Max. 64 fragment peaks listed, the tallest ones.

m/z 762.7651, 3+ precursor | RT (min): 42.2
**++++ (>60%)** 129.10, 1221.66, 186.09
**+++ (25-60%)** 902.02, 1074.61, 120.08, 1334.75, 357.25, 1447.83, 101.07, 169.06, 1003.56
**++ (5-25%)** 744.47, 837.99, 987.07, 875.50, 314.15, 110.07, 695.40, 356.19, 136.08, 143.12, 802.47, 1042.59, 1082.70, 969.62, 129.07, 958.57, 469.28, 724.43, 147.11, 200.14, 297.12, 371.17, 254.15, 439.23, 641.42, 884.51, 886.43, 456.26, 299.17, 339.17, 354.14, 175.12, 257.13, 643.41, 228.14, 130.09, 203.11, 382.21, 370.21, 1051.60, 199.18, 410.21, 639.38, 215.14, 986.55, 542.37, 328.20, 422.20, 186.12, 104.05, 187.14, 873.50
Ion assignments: 147.11 -> y1 | 357.25 -> y3 | 542.37 -> y5 | 643.41 -> y6 | 744.47 -> y7 | 875.50 -> y8 | 1003.56 -> y9 | 1074.61 -> y10 | 1221.66 -> y11 | 1334.75 -> y12 | 1447.83 -> y13 | 724.43 -> y13²⁺ | 802.47 -> y15²⁺ | 837.99 -> y16²⁺ | 873.50 -> y17²⁺ | 902.02 -> y18²⁺ | 958.57 -> y19²⁺ | 987.07 -> y20²⁺ | 186.09 -> b2 | 314.15 -> b3 | 371.17 -> b4 | 129.10 -> y1-H2O | 130.09 -> y1-NH3 | 986.55 -> y9-NH3 | 1042.59 -> y21-NH3²⁺ | 169.06 -> b2-NH3 | 297.12 -> b3-NH3 | 354.14 -> b4-NH3 | 129.07 -> internal GA | 186.12 -> internal GK | 228.14 -> internal GIG | 257.13 -> internal QQ | 299.17 -> internal QGI | 356.19 -> internal QGIG | 101.07 -> immonium Q | 104.05 -> immonium M | 120.08 -> immonium F
Candidates: {"GQQGIGAAGVLLFAQMTTGKPLK": 0.99}
PTMs: none
Molecular formula: C102H172N28O29S
Calculated monoisotopic mass: 2285.2566 Da
Explained intensity: 72%
Bond coverage: 18 of 22
Taxon: Methanococcus maripaludis

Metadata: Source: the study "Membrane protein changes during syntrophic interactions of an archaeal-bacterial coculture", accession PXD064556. Species in the dataset: Nitratidesulfovibrio vulgaris str. Hildenborough and Methanococcus maripaludis S2. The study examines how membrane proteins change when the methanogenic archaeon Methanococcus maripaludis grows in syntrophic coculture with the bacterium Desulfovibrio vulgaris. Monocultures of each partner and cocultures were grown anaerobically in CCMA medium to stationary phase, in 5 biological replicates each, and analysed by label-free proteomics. Sample conditions: treatment: monoculture; material: whole cells; medium: CCMA medium, anaerobic, 37 °C; time: stationary phase. The protease used was trypsin. The measurements used Orbitrap Exploris 480 as the mass spectrometer and HCD for fragmentation.